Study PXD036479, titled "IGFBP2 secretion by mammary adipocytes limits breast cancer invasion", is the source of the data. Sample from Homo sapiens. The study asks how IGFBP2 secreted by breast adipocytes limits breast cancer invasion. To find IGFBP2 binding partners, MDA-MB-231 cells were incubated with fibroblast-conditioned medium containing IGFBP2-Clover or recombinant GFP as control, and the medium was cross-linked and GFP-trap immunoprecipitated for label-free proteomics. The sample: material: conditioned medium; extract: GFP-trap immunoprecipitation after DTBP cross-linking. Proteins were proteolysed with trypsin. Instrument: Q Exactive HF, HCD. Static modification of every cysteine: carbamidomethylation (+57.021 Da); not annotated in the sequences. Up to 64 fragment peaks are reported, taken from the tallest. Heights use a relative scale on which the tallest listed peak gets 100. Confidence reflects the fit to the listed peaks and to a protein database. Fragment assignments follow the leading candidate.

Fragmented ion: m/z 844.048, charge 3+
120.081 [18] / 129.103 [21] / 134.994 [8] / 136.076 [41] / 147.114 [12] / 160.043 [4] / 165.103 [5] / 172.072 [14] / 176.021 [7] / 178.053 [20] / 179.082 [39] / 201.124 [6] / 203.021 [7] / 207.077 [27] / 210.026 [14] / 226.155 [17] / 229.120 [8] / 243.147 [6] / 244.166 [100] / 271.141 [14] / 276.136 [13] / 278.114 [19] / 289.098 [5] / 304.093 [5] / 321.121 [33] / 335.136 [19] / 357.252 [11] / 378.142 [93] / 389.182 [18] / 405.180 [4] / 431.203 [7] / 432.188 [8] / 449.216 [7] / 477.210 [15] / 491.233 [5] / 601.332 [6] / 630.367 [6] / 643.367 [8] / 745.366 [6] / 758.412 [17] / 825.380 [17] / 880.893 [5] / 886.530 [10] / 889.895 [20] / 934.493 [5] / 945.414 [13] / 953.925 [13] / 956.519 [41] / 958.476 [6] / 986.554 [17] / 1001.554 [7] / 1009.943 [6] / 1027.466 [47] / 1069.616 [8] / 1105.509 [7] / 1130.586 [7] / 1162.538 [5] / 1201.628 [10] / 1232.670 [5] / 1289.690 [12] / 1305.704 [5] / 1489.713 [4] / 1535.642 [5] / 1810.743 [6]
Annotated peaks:
- y1+ +K, 147.114
- y2+ +P, 244.166
- y3+ +L, 357.252
- y5+ +CL, 630.367
- y8+ +KGA, 886.530
- y9+ +D, 1001.554
- y10+ +E, 1130.586
- y11+ +A, 1201.628
- y13+ +CQ, 1489.713
- y13++, 745.366
- y14++ +C, 825.380
- y15++ +E, 889.895
- y16++ +Q, 953.925
- y17++ +F, 1027.466
- y19++ +GV, 1105.509
- y20++ +N, 1162.538
- b1+ +(+43.01)-Y, 207.077
- b2+ +N, 321.121
- b3+ +G, 378.142
- b4+ +V, 477.210
- y1-H2O+, 129.103
- y2-H2O+, 226.155
- y15-H2O++, 880.893
- y16-NH3++, 945.414
- b2-NH3+, 304.093
- a1+, 179.082
- a4+, 449.216
- NG internal, 172.072
- NGV internal, 271.141
- FQ internal, 276.136
- CQ internal, 289.098
- FQE internal, 405.180
- imm(F), 120.081
- imm(Y), 136.076
Shortlist:
- (+43.01)-YNGVFQECCQAEDKGACLLPK | 0.85
Monoisotopic mass: 2529.1087 Da
Organism: Bos taurus
Precursor neutral mass: 2529.122 Da
Order not shown by the fragments: C9-Q10, K14-A16, C17-L18